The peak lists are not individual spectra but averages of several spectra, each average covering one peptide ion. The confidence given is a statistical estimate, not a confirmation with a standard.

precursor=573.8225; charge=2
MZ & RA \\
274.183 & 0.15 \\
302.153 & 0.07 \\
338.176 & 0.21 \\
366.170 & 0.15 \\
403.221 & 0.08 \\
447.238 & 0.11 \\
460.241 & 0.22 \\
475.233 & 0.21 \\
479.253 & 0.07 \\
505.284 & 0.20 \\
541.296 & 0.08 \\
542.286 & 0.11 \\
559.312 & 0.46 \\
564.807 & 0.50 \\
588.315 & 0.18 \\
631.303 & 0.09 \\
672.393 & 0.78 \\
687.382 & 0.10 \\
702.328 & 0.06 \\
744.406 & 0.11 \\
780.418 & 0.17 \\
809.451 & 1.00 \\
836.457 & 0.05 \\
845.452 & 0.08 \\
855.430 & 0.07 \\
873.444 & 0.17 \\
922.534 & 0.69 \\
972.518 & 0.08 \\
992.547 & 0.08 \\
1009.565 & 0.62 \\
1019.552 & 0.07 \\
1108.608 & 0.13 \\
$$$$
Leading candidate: HSLHIVGEVR, 99%
PTMs: none | Share of listed intensity explained: 88%
Fragment assignments:
ion	m/z
y2+	274.18
b3+	338.18
y3+	403.22
a4+	447.24
y4+	460.24
b4+	475.23
y9++	505.28
y5-H2O+	541.30
y5-NH3+	542.29
y5+	559.31
p-H2O++	564.81
b5+	588.32
y6+	672.39
b6+	687.38
b7+	744.41
y7+	809.45
a8+	845.45
b8-H2O+	855.43
b8+	873.44
y8+	922.53
b9+	972.52
y9-NH3+	992.55
y9+	1009.57

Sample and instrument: Source species: Zea mays. Peptides were fragmented with CID.